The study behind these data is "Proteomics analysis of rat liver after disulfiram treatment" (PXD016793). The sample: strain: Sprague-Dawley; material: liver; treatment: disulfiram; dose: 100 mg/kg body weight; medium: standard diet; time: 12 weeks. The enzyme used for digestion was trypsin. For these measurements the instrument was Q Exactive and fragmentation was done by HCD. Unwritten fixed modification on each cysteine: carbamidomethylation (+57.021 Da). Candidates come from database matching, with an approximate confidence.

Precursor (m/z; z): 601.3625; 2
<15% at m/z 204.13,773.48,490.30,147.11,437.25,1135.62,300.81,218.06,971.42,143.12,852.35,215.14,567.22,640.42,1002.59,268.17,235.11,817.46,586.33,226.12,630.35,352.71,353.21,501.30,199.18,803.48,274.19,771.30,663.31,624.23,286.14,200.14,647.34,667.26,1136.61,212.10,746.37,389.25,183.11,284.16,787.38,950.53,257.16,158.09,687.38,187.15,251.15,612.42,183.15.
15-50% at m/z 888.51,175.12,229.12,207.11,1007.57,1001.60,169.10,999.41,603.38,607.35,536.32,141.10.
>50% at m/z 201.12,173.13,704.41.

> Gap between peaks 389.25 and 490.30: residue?
The observed gap, 101.05, agrees with the residue mass of threonine (T), 101.05.

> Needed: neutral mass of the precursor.
By the relation M = (m/z − 1.00728) × 2, M is 1200.710 Da.

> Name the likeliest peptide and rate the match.
SLIDGILTNKK
Confidence in the match: firm, 99%
Runners-up: nothing close

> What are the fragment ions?
147.11 = y1; 173.13 = a2; 183.11 = b2-H2O; 201.12 = b2; 286.14 = int. IDG; 389.25 = y3; 490.30 = y4; 501.30 = y9 2+; 603.38 = y5; 773.48 = y7; 888.51 = y8; 1001.60 = y9